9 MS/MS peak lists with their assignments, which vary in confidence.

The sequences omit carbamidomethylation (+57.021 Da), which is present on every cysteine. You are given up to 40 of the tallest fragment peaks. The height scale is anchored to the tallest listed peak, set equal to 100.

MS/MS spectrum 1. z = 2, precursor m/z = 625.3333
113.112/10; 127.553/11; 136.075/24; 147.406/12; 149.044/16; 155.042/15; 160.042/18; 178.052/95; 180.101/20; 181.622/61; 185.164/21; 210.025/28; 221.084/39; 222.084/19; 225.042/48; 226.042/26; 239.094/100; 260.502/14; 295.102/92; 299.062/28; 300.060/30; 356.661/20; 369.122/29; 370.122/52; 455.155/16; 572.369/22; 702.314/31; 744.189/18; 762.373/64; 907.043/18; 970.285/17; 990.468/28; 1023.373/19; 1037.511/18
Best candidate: unassigned

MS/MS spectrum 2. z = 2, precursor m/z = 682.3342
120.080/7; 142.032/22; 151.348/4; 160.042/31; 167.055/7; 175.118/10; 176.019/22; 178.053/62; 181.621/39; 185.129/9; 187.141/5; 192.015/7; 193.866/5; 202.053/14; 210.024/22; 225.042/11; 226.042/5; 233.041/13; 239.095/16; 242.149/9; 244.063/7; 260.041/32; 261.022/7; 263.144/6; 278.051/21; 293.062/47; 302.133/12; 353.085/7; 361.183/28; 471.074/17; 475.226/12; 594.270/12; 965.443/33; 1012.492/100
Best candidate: unassigned

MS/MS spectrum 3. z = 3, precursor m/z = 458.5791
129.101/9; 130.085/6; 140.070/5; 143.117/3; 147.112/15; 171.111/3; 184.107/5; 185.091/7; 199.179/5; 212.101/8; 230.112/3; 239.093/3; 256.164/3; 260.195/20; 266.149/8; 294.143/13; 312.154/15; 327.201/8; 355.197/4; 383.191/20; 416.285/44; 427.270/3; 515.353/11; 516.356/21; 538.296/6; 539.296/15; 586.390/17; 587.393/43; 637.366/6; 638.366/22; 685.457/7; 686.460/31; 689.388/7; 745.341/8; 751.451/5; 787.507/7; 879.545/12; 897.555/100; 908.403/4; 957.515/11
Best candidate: no confident match

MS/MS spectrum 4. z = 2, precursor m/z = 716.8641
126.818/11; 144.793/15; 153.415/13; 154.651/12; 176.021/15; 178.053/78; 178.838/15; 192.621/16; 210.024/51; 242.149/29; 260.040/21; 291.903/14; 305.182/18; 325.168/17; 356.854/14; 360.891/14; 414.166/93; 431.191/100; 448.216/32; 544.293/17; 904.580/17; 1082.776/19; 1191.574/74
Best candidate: unidentified

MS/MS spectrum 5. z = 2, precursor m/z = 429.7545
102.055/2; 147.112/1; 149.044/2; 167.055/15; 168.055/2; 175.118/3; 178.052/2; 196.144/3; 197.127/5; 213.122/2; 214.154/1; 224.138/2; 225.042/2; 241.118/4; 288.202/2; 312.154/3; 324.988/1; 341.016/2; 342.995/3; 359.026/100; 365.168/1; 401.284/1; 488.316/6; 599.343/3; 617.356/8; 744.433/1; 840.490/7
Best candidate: QLESLIR, 90%
Precursor error: -3.0 ppm
Annotation: 175.118 = y1 | 288.202 = y2 | 401.284 = y3 | 488.316 = y4 | 617.356 = y5 | 599.343 = y5-H2O | 224.138 = b2-H2O | 214.154 = a2 | 102.055 = E immonium

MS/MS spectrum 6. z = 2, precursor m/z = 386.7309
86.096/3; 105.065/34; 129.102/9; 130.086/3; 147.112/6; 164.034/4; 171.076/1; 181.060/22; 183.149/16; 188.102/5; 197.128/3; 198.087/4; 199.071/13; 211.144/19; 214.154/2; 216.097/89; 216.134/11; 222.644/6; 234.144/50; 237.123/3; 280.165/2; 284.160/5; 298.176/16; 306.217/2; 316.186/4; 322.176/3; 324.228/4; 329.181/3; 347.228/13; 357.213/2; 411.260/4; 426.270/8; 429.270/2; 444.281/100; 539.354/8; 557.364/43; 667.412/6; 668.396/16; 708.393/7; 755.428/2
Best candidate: SQIPLSK, 85%
Precursor error: -2.3 ppm
Annotation: 147.112 = y1 | 234.144 = y2 | 347.228 = y3 | 444.281 = y4 | 222.644 = y4^2+ | 557.364 = y5 | 216.097 = b2 | 329.181 = b3 | 129.102 = y1-H2O | 130.086 = y1-NH3 | 216.134 = y2-H2O | 426.270 = y4-H2O | 539.354 = y5-H2O | 667.412 = y6-H2O | 668.396 = y6-NH3 | 198.087 = b2-H2O | 199.071 = b2-NH3 | 188.102 = a2 | 183.149 = IP-CO internal | 211.144 = IP internal | 280.165 = PLS-H2O internal | 298.176 = PLS internal | 324.228 = IPL internal | 411.260 = IPLS internal | 86.096 = L/I immonium

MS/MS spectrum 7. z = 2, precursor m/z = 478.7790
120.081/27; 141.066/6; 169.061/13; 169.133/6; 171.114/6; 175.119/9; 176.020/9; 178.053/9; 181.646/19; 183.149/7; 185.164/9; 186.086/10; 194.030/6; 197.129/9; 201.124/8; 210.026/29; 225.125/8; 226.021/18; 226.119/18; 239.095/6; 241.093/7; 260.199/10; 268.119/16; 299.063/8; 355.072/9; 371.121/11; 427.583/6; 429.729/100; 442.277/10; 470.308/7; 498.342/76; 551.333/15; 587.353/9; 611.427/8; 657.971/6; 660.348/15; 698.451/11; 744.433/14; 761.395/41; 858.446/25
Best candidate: GSNSLPLLR, 85%
Precursor error: -1.7 ppm
Annotation: 175.119 = y1 | 498.342 = y4 | 611.427 = y5 | 698.451 = y6 | 241.093 = b3-H2O

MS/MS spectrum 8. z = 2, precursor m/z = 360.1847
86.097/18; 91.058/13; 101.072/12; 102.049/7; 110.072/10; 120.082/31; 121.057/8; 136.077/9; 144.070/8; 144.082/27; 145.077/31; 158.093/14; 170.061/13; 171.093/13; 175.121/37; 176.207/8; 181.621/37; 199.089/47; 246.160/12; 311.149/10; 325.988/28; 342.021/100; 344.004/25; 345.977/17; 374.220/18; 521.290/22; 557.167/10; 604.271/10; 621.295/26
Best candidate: unknown

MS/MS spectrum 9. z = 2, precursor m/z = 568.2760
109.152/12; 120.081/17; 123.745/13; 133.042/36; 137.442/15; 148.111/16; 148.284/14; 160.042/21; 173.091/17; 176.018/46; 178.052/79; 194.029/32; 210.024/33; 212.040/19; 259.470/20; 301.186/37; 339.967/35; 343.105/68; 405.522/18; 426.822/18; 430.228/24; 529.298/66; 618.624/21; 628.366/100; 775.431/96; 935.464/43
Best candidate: none found

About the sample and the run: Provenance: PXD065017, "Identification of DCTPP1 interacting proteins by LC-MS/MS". Material from Homo sapiens was analysed. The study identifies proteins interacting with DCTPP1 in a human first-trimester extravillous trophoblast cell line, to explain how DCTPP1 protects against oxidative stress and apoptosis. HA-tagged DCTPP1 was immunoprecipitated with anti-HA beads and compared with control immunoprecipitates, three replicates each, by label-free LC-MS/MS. Proteolysis: trypsin. The instrument used was Orbitrap Eclipse. Fragments with a clear isotope pattern were recalculated as singly charged ions.